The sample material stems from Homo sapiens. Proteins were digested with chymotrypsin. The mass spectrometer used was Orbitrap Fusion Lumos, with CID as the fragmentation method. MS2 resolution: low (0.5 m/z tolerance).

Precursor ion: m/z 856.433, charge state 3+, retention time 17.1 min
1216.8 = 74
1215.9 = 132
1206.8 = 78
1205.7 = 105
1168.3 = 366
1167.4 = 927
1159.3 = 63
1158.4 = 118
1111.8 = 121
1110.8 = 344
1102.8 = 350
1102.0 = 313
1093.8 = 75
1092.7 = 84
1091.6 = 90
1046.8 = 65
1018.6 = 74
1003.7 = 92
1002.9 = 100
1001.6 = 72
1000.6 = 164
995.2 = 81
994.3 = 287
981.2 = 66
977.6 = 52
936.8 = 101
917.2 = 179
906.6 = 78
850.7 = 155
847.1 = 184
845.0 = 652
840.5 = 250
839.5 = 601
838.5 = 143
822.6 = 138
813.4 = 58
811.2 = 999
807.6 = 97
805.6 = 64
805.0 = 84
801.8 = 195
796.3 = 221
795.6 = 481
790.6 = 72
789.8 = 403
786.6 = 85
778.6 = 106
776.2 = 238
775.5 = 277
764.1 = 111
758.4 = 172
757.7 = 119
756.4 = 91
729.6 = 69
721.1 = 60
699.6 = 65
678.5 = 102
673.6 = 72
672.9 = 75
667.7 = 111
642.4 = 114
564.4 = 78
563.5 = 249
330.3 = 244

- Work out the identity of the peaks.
  y4 at 563.5, y5 +D at 678.5, y6 +E at 807.6, y7 +V at 906.6, y8 +A at 977.6, y9 +N at 1091.6, y10 +N at 1205.7, y11^2 +K at 667.7, y13^2 +SE at 775.5, y16^2 +PAD at 917.2, y17^2 +K at 981.2, y18^2 +M at 1046.8, y19^2 +Q at 1110.8, y20^2 +I at 1167.4, y20^3 at 778.6, y21^2 +P at 1215.9, y21^3 at 811.2, b9 at 1018.6, b14^2 at 796.3, b18^2 at 1002.9, b19^3 +R at 721.1, b9-H2O at 1000.6, b12-H2O^2 at 672.9, b15-H2O^2 at 822.6, prec-H2O^3 at 850.7, y4 isotope at 564.4, y10 isotope at 1206.8

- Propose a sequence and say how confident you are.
  HPIQMKPADSEKNNAVEDRKLF 0.99

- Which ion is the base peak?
  m/z 811.2 represents y21^3, namely the last 21 residues (PIQMKPADSEKNNAVEDRKLF), charge 3+.

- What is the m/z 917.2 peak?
  m/z 917.2 is labelled y16^2, which refers to the last 16 residues (PADSEKNNAVEDRKLF), charge 2+.

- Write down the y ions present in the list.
  y4, y5, y6, y7, y8, y9, y10, y11, y13, y16, y17, y18, y19, y20 and y21.

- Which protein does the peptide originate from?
  CUGBP Elav-like family member 1 (CELF1, Q92879), residues 90 to 111.